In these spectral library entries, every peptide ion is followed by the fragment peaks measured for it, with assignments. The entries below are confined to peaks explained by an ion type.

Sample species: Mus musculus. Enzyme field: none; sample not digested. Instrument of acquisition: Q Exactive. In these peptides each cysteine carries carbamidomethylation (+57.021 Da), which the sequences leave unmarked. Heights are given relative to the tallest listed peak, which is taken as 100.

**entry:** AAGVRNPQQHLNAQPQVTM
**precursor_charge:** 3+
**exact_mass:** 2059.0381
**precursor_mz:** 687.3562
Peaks
m/z=101.07; intensity=2; ann=imm(Q)
m/z=104.05; intensity=2; ann=imm(M)
m/z=110.07; intensity=4; ann=imm(H)
m/z=115.09; intensity=9; ann=a2
m/z=129.10; intensity=6; ann=internal GV-CO
m/z=143.08; intensity=1; ann=b2
m/z=150.06; intensity=9; ann=y1
m/z=157.10; intensity=1; ann=internal GV
m/z=173.13; intensity=2; ann=internal VT-CO
m/z=201.12; intensity=4; ann=internal VT
m/z=226.12; intensity=15; ann=internal PQ
m/z=233.10; intensity=1; ann=y2-H2O
m/z=251.11; intensity=18; ann=y2
m/z=325.19; intensity=4; ann=internal PQV
m/z=426.23; intensity=2; ann=internal PQVT
m/z=455.27; intensity=1; ann=b5
m/z=569.31; intensity=3; ann=b6
m/z=575.29; intensity=3; ann=y5
m/z=734.38; intensity=1; ann=b14-H2O^2
m/z=794.43; intensity=2; ann=b8
m/z=922.48; intensity=8; ann=b9
m/z=1059.54; intensity=14; ann=b10
m/z=1144.63; intensity=4; ann=a11
m/z=1172.63; intensity=13; ann=b11
m/z=1258.67; intensity=2; ann=a12
m/z=1269.65; intensity=2; ann=b12-NH3
m/z=1286.67; intensity=22; ann=b12
m/z=1329.71; intensity=4; ann=a13
m/z=1339.70; intensity=3; ann=b13-H2O
m/z=1357.71; intensity=30; ann=b13
m/z=1457.77; intensity=11; ann=a14
m/z=1485.76; intensity=100; ann=b14
m/z=1582.82; intensity=4; ann=b15
m/z=1682.88; intensity=4; ann=a16
m/z=1693.86; intensity=6; ann=b16-NH3
m/z=1710.87; intensity=30; ann=b16
m/z=1781.95; intensity=3; ann=a17
m/z=1792.92; intensity=2; ann=b17-NH3
m/z=1809.94; intensity=11; ann=b17
m/z=1892.98; intensity=2; ann=b18-H2O
m/z=1910.99; intensity=3; ann=b18
//
Conf.: firm, 99%

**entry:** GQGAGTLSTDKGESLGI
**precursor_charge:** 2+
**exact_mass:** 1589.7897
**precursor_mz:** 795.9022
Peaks
m/z=102.06; intensity=22; ann=imm(E)
m/z=169.06; intensity=37; ann=b2-NH3
m/z=171.11; intensity=22; ann=y2-H2O
m/z=189.12; intensity=39; ann=y2
m/z=226.08; intensity=20; ann=b3-NH3
m/z=243.11; intensity=70; ann=b3
m/z=297.12; intensity=27; ann=b4-NH3
m/z=371.17; intensity=77; ann=b5
m/z=454.20; intensity=21; ann=b6-H2O
m/z=567.29; intensity=30; ann=b7-H2O
m/z=703.40; intensity=24; ann=y7
m/z=919.47; intensity=38; ann=y9
m/z=988.50; intensity=25; ann=y10-H2O
m/z=1006.50; intensity=100; ann=y10
m/z=1119.59; intensity=49; ann=y11
m/z=1202.57; intensity=18; ann=b13
m/z=1277.66; intensity=48; ann=y13
m/z=1405.72; intensity=25; ann=y15
m/z=1441.69; intensity=20; ann=b16-H2O
//
Conf.: firm, 99%

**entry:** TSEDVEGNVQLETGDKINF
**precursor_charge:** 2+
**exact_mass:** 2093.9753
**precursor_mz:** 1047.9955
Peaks
m/z=102.06; intensity=17; ann=imm(E)
m/z=120.08; intensity=17; ann=imm(F)
m/z=161.09; intensity=17; ann=a2
m/z=171.08; intensity=29; ann=b2-H2O
m/z=187.11; intensity=16; ann=internal DV-CO
m/z=189.09; intensity=40; ann=b2
m/z=215.10; intensity=16; ann=internal DV
m/z=217.08; intensity=13; ann=internal SE
m/z=228.13; intensity=21; ann=internal VQ
m/z=263.10; intensity=28; ann=y2-NH3
m/z=280.13; intensity=38; ann=y2
m/z=300.12; intensity=35; ann=b3-H2O
m/z=332.11; intensity=39; ann=internal SED
m/z=344.15; intensity=19; ann=internal EDV
m/z=402.20; intensity=20; ann=internal TGDK
m/z=414.24; intensity=14; ann=internal GDKI
m/z=415.15; intensity=30; ann=b4-H2O
m/z=433.16; intensity=100; ann=b4
m/z=504.23; intensity=37; ann=a5
m/z=514.21; intensity=48; ann=b5-H2O
m/z=521.31; intensity=35; ann=y4
m/z=532.22; intensity=39; ann=b5
m/z=643.25; intensity=19; ann=b6-H2O
m/z=661.26; intensity=23; ann=b6
m/z=693.36; intensity=51; ann=y6
m/z=777.38; intensity=17; ann=y7-NH3
m/z=794.40; intensity=81; ann=y7
m/z=815.30; intensity=34; ann=b8-NH3
m/z=905.44; intensity=33; ann=y8-H2O
m/z=914.37; intensity=21; ann=b9-NH3
m/z=923.45; intensity=63; ann=y8
m/z=931.40; intensity=44; ann=b9
m/z=1036.53; intensity=64; ann=y9
m/z=1146.58; intensity=15; ann=y10-H2O
m/z=1147.57; intensity=48; ann=y10-NH3
m/z=1164.59; intensity=48; ann=y10
m/z=1263.66; intensity=25; ann=y11
m/z=1434.72; intensity=76; ann=y13
m/z=1545.75; intensity=15; ann=y14-H2O
m/z=1563.76; intensity=58; ann=y14
//
Conf.: firm, 99%

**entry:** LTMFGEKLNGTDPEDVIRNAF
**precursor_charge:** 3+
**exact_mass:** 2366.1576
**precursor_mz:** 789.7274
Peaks
m/z=104.05; intensity=21; ann=imm(M)
m/z=120.08; intensity=17; ann=imm(F)
m/z=166.09; intensity=9; ann=y1
m/z=187.14; intensity=26; ann=a2
m/z=197.13; intensity=13; ann=b2-H2O
m/z=199.11; intensity=8; ann=internal PE-CO
m/z=205.10; intensity=6; ann=internal TM-CO
m/z=215.14; intensity=24; ann=b2
m/z=227.10; intensity=10; ann=internal PE
m/z=233.10; intensity=4; ann=internal TM
m/z=251.12; intensity=10; ann=internal MF-CO
m/z=279.12; intensity=5; ann=internal MF
m/z=328.17; intensity=18; ann=b3-H2O
m/z=334.14; intensity=4; ann=y3-NH3
m/z=342.13; intensity=13; ann=internal DPE
m/z=346.18; intensity=3; ann=b3
m/z=428.25; intensity=3; ann=internal GEKL
m/z=441.20; intensity=3; ann=internal PEDV
m/z=465.18; intensity=3; ann=internal MFGE
m/z=507.27; intensity=16; ann=y4
m/z=620.35; intensity=21; ann=y5
m/z=719.42; intensity=20; ann=y6
m/z=834.44; intensity=30; ann=y7
m/z=920.48; intensity=4; ann=b8
m/z=963.48; intensity=15; ann=y8
m/z=1042.53; intensity=7; ann=y9-H2O
m/z=1060.54; intensity=100; ann=y9
m/z=1175.57; intensity=7; ann=y10
m/z=1289.62; intensity=3; ann=b12-H2O
m/z=1307.63; intensity=11; ann=b12
m/z=1333.64; intensity=4; ann=y12
m/z=1447.68; intensity=6; ann=y13
m/z=1560.76; intensity=4; ann=y14
m/z=1688.86; intensity=6; ann=y15
m/z=1856.90; intensity=7; ann=y17-H2O
m/z=1874.92; intensity=13; ann=y17
m/z=2003.98; intensity=6; ann=y18-H2O
m/z=2021.99; intensity=15; ann=y18
m/z=2135.01; intensity=5; ann=y19-H2O
m/z=2153.02; intensity=17; ann=y19
m/z=2254.08; intensity=6; ann=y20
//
Conf.: firm, 99%